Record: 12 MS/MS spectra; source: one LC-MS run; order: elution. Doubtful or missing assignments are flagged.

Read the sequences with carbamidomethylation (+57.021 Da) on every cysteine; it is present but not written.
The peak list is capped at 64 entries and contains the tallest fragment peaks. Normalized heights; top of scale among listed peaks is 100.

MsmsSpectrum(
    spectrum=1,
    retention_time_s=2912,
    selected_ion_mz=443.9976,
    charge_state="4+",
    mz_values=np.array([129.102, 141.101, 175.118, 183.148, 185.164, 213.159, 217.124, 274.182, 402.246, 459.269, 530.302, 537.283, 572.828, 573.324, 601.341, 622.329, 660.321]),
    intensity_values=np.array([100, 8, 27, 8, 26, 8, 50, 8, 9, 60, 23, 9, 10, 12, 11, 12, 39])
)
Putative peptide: VLLKPAVEGAGVAAGGAVR + a calcium ion in place of two protons (+37.947 Da) (site open)
Confidence: 90%
Neutral mass: 1771.961 Da
Fragment annotation:
| m/z | ion |
|---|---|
| 459.269 | y5 |
| 660.321 | y15^2 |
| 175.118 | y1 |
| 185.164 | a2 |
| 530.302 | y6 |
| 622.329 | b13^2 |
| 601.341 | y7 |
| 537.283 | b11^2 |
| 402.246 | y4 |
| 213.159 | b2 |
| 274.182 | y2 |

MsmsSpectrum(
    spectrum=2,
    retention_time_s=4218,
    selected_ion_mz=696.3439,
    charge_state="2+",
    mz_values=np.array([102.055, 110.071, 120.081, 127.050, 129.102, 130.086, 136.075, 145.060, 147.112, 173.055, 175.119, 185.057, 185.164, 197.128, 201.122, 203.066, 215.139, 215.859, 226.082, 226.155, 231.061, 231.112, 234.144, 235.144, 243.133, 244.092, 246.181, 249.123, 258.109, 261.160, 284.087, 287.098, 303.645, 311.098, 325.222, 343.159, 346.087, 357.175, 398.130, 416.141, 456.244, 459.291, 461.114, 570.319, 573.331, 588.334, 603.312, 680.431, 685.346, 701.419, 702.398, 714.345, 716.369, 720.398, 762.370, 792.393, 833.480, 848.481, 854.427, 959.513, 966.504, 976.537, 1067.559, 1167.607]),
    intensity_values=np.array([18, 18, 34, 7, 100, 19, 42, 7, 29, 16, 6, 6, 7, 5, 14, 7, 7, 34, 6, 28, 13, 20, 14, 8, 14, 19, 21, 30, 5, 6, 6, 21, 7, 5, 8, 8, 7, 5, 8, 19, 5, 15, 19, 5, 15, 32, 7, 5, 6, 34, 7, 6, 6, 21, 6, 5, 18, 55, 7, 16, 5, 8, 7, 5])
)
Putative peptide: N(deam)GNEQFIENVVK
Confidence: 98%
Mods: deamidation on N1; Neutral mass: 1390.673 Da
Fragment annotation:
| m/z | ion |
|---|---|
| 129.102 | y1-H2O |
| 848.481 | y7 |
| 701.419 | y6 |
| 120.081 | imm F |
| 588.334 | y5 |
| 147.112 | y1 |
| 287.098 | b3 |
| 246.181 | y2 |
| 130.086 | y1-NH3 |
| 416.141 | b4 |
| 102.055 | imm E |
| 959.513 | y8-NH3 |
| 173.055 | b2 |
| 459.291 | y4 |
| 398.130 | b4-H2O |
| 343.159 | int. ENV |
| 976.537 | y8 |
| 145.060 | a2 |
| 357.175 | int. IEN |
| 456.244 | int. IENV |
| 570.319 | y5-H2O |

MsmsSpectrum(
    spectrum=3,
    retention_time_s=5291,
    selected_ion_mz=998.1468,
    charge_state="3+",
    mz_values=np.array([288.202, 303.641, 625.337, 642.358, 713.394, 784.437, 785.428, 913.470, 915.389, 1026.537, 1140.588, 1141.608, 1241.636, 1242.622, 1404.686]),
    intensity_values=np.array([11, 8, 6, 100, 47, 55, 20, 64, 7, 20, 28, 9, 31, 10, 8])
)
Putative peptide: ITDAN(deam)GNEVTGVSVDNYTNLEAAPQEIR picked at isotope +1
Confidence: 60%
Other contenders: ITDANGN(deam)EVTGVSVDNYTNLEAAPQEIR picked at isotope +1 (15%); ITDANGNEVTGVSVDNYTNLEAAPQEIR picked at isotope +2 (10%); ITDANGNEVTGVSVDN(deam)YTNLEAAPQEIR picked at isotope +1 (5%)
Neutral mass: 2991.419 Da (M+1 peak)
Fragment annotation for the first candidate:
| m/z | ion |
|---|---|
| 642.358 | y5 |
| 913.470 | y8 |
| 784.437 | y7 |
| 713.394 | y6 |
| 1241.636 | y11 |
| 1140.588 | y10 |
| 288.202 | y2 |
| 1404.686 | y12 |
| 915.389 | b9 |
| 625.337 | y5-NH3 |

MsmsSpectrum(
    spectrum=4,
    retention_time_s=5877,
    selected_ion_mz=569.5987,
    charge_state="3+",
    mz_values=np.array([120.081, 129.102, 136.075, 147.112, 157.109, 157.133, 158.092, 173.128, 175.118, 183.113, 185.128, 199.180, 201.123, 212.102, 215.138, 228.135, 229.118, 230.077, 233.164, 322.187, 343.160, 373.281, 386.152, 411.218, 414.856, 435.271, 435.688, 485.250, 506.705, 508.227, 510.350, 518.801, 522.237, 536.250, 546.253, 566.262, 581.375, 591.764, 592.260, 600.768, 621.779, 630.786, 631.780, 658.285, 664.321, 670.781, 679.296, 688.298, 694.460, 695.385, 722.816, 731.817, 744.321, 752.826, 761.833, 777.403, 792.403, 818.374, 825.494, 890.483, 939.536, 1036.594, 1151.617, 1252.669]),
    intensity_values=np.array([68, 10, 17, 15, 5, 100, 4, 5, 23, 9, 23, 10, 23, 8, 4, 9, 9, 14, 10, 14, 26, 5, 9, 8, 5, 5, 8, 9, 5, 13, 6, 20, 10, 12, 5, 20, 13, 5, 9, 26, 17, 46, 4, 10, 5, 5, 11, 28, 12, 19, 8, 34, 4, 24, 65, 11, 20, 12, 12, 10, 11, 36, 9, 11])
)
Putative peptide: ALFDEANVNPIYFR with a calcium ion in place of two protons (+37.947 Da) (unlocalised)
Confidence: 90%
Neutral mass: 1705.774 Da
Fragment annotation:
| m/z | ion |
|---|---|
| 157.133 | a2 |
| 120.081 | imm F |
| 761.833 | y12^2 |
| 630.786 | y10^2 |
| 688.298 | y11^2 |
| 752.826 | y12-H2O^2 |
| 175.118 | y1 |
| 185.128 | b2 |
| 792.403 | y6-NH3 |
| 695.385 | y5 |
| 136.075 | imm Y |
| 621.779 | y10-H2O^2 |
| 322.187 | y2 |
| 508.227 | y12^3 |
| 818.374 | y13^2 |
| 679.296 | y11-H2O^2 |
| 485.250 | y3 |
| 212.102 | int. NP |
| 157.109 | y1-H2O |
| 158.092 | y1-NH3 |

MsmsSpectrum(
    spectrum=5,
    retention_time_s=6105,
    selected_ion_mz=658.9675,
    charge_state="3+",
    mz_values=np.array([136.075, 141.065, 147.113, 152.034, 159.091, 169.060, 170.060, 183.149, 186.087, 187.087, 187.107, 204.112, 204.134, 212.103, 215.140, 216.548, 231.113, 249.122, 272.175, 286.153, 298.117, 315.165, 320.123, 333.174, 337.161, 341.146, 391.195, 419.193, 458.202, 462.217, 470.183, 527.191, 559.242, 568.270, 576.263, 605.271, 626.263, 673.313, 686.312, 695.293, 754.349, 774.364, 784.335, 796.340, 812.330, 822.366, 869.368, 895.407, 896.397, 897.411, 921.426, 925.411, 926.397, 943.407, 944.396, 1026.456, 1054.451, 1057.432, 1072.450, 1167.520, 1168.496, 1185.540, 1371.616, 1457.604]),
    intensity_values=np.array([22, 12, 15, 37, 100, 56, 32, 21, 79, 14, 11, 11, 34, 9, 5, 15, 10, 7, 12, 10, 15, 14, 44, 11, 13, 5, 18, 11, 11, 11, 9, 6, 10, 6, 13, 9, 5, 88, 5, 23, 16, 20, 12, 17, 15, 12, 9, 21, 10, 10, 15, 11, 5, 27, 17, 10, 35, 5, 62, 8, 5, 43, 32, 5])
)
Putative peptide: GQFGDVWIEFTPNEEGK with a sodium ion in place of a proton (+21.982 Da) (unlocalised)
Confidence: 90%
Neutral mass: 1973.881 Da
Fragment annotation:
| m/z | ion |
|---|---|
| 159.091 | imm W |
| 673.313 | y6 |
| 186.087 | b2 |
| 1072.450 | y9 |
| 169.060 | b2-NH3 |
| 320.123 | int. FGD |
| 1185.540 | y10 |
| 1054.451 | b9 |
| 204.134 | y2 |
| 1371.616 | y11 |
| 895.407 | y15^2 |
| 774.364 | y7 |
| 921.426 | y8 |
| 147.113 | y1 |
| 315.165 | y3-H2O |
| 337.161 | y6^2 |
| 576.263 | y5 |
| 187.107 | y2-NH3 |
| 333.174 | y3 |
| 419.193 | int. FGDV |
| 458.202 | int. GDVW |
| 462.217 | y4 |
| 286.153 | int. VW |
| 231.113 | int. FT-H2O |
| 559.242 | y5-NH3 |
| 212.103 | int. PN |
| 1167.520 | y10-H2O |
| 249.122 | int. FT |
| 341.146 | int. PNE |
| 686.312 | y11^2 |
| 1168.496 | y10-NH3 |

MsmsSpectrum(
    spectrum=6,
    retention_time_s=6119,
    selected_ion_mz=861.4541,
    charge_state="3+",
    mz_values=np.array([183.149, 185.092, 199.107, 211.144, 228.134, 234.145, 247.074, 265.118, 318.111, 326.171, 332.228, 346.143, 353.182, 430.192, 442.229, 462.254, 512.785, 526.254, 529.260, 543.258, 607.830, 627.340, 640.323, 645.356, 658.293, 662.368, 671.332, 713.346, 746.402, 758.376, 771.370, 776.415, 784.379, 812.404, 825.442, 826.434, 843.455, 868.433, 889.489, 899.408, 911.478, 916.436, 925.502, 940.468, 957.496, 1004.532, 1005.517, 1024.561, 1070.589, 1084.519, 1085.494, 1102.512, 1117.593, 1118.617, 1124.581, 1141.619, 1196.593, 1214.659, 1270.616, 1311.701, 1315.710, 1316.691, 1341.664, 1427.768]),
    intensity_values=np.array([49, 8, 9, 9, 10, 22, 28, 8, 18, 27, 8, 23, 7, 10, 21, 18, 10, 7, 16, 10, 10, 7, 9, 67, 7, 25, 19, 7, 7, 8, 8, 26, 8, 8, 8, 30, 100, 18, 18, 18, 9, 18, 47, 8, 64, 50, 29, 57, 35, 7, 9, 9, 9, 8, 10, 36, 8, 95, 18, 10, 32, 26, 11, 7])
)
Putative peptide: IPSAVLNDVVM(ox)DAVAINPTPTDKGK picked at isotope +1
Confidence: 85%
Other contenders: anything else (15%)
Mods: oxidation on M11; Neutral mass: 2581.340 Da (M+1 peak)
Fragment annotation:
| m/z | ion |
|---|---|
| 843.455 | y8 |
| 645.356 | y6 |
| 957.496 | y9 |
| 183.149 | a2 |
| 1141.619 | y11 |
| 1070.589 | y10 |
| 826.434 | y8-NH3 |
| 442.229 | int. VLND |
| 1270.616 | b12 |
| 1341.664 | b13 |
| 1124.581 | y11-NH3 |
| 211.144 | b2 |
| 825.442 | y8-H2O |
| 940.468 | y9-NH3 |
| 332.228 | y3 |
| 627.340 | y6-H2O |
| 746.402 | y7 |

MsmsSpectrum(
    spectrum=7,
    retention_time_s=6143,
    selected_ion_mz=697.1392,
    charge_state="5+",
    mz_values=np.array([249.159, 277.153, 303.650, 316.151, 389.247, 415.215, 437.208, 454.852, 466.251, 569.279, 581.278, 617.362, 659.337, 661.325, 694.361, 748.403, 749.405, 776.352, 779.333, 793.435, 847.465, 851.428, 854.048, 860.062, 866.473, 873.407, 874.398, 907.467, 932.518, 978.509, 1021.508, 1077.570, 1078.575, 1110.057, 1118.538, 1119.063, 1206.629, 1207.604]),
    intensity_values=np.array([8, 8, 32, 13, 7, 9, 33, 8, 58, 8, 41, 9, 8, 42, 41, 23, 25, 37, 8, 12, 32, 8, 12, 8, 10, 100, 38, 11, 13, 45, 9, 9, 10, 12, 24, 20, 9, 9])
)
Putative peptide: DGKTWTQSTEKDFRPLLMTWWPDQETQR picked at isotope +1
Confidence: 60%
Other contenders: anything else (40%)
Neutral mass: 3480.660 Da (M+1 peak)
Fragment annotation:
| m/z | ion |
|---|---|
| 873.407 | y7 |
| 661.325 | y5 |
| 776.352 | y6 |
| 437.208 | y7^2 |
| 1110.057 | y17^2 |

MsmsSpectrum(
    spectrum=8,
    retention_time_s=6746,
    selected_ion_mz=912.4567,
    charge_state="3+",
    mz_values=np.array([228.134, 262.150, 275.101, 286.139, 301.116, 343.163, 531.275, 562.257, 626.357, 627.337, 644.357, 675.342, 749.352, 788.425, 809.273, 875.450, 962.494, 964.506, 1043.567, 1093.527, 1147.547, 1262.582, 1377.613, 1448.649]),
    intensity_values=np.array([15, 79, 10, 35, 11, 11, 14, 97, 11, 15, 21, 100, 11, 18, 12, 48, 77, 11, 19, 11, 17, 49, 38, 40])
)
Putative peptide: TTTINILTGQLMADN(deam)GQSSILGQDSR
Confidence: 98%
Mods: deamidation on N15; Neutral mass: 2734.348 Da
Fragment annotation:
| m/z | ion |
|---|---|
| 675.342 | y6 |
| 562.257 | y5 |
| 262.150 | y2 |
| 962.494 | y9 |
| 1262.582 | y12 |
| 875.450 | y8 |
| 1448.649 | y14 |
| 1377.613 | y13 |
| 286.139 | b3-H2O |
| 644.357 | b6 |
| 1043.567 | b10 |
| 788.425 | y7 |
| 1147.547 | y11 |
| 627.337 | b6-NH3 |
| 228.134 | int. IN |
| 531.275 | b5 |
| 626.357 | b6-H2O |

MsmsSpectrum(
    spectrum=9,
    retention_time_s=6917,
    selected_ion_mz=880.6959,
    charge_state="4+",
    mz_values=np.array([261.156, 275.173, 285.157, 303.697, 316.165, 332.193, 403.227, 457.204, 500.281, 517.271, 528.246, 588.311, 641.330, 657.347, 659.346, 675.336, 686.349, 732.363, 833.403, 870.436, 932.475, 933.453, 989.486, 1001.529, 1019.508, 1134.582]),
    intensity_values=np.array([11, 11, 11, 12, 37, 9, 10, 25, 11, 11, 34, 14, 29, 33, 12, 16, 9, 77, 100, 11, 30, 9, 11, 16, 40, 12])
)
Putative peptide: ETPFALAGTEGWTLNGYHQLSLISVTGSANAANK picked at isotope +1
Confidence: 75%
Other contenders: ETPFALAGTEGWTLN(deam)GYHQLSLISVTGSANAANK (15%)
Neutral mass: 3518.754 Da (M+1 peak)
Fragment annotation for the first candidate:
| m/z | ion |
|---|---|
| 833.403 | y9 |
| 732.363 | y8 |
| 1019.508 | y11 |
| 316.165 | int. PFA |
| 528.246 | b5-H2O |
| 932.475 | y10 |
| 641.330 | b6-H2O |
| 457.204 | b4-H2O |
| 675.336 | y7 |
| 588.311 | y6 |
| 659.346 | b6 |
| 500.281 | int. PFALA |
| 517.271 | y5 |
| 261.156 | y2 |
| 870.436 | b9-H2O |
| 285.157 | int. LNG |
| 403.227 | y4 |
| 332.193 | y3 |

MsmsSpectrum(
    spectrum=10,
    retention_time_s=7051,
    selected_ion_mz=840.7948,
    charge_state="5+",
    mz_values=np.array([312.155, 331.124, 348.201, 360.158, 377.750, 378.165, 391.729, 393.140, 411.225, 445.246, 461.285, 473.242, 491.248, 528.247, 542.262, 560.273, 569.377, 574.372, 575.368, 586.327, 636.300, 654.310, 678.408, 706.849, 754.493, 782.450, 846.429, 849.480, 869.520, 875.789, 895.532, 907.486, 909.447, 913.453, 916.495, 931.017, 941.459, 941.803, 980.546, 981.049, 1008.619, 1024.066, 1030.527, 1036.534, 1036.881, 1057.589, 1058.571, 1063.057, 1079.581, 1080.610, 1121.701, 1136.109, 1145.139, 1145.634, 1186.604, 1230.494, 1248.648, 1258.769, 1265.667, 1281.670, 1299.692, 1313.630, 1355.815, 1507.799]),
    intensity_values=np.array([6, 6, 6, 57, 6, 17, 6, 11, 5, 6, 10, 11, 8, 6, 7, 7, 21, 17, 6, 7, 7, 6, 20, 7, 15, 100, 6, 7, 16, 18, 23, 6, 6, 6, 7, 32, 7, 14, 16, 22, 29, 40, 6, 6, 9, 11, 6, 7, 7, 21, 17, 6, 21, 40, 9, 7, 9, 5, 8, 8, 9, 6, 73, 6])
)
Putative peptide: TEFLYMDSQDFPTEDEQYEAYKAVLEGMN(deam)GKPVVVR
Confidence: 90%
Mods: deamidation on N29; Neutral mass: 4198.938 Da
Fragment annotation:
| m/z | ion |
|---|---|
| 360.158 | b3-H2O |
| 981.049 | y18^2 |
| 569.377 | y5 |
| 378.165 | b3 |
| 869.520 | y8 |
| 754.493 | y7 |
| 941.803 | y25^3 |
| 1057.589 | y10 |
| 473.242 | b4-H2O |
| 1299.692 | y12 |
| 1186.604 | y11 |
| 1248.648 | y22^2 |
| 491.248 | b4 |
| 916.495 | y17^2 |
| 636.300 | b5-H2O |
| 1230.494 | b10 |
| 907.486 | y17-H2O^2 |
| 654.310 | b5 |
| 331.124 | int. DSQ |
| 909.447 | y24^3 |
| 377.750 | y7^2 |

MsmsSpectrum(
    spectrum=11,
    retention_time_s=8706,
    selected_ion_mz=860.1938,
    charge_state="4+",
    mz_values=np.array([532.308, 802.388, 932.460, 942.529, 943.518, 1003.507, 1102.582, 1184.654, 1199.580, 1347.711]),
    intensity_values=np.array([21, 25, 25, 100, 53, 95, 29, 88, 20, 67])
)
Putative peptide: TRITELLDIEYPIFQGGMAWVADGDLAGAVSK picked at isotope +1
Confidence: 60%
Other contenders: anything else (40%)
Neutral mass: 3436.746 Da (M+1 peak)
Fragment annotation:
| m/z | ion |
|---|---|
| 942.529 | b8 |
| 1003.507 | y11 |
| 1184.654 | b10 |
| 1347.711 | b11 |
| 1102.582 | y12 |
| 932.460 | y10 |
| 532.308 | y6 |

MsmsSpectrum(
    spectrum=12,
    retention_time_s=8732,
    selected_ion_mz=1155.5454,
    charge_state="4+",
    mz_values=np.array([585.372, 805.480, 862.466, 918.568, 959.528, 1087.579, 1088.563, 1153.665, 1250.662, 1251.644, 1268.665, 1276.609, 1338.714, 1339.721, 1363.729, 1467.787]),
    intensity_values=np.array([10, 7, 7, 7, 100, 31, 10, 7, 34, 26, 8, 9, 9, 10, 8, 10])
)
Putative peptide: EVDFFSIGTNDLIQYTM(ox)AADRMN(deam)EQVSYLYQPYNPSILR
Confidence: 15%
Other contenders: EVDFFSIGTN(deam)DLIQYTM(ox)AADRMNEQVSYLYQPYNPSILR (15%); EVDFFSIGTNDLIQYTM(ox)AADRMNEQVSYLYQPYNPSILR picked at isotope +1 (5%); EVDFFSIGTNDLIQYTMAADRM(ox)NEQVSYLYQPYNPSILR picked at isotope +1 (5%); anything else (60%)
Neutral mass: 4618.152 Da
Fragment annotation for the first candidate:
| m/z | ion |
|---|---|
| 959.528 | y8 |
| 1250.662 | y10 |
| 1087.579 | y9 |
| 585.372 | y5 |
| 1363.729 | y11 |
| 862.466 | y7 |

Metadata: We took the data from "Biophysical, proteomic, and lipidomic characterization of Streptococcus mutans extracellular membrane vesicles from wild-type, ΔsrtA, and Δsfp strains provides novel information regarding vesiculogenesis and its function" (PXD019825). The sample was sourced from Streptococcus mutans serotype C. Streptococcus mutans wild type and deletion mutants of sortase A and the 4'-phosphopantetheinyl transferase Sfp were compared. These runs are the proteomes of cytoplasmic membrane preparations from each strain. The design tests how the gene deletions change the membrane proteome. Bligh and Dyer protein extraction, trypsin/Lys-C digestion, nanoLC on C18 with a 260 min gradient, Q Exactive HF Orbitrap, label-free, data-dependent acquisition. Conditions of this sample: material: cytoplasmic membrane; medium: Terleckyj defined medium; genotype: srtA deletion. Enzyme used for proteolysis: trypsin. MS/MS acquired on Q Exactive HF.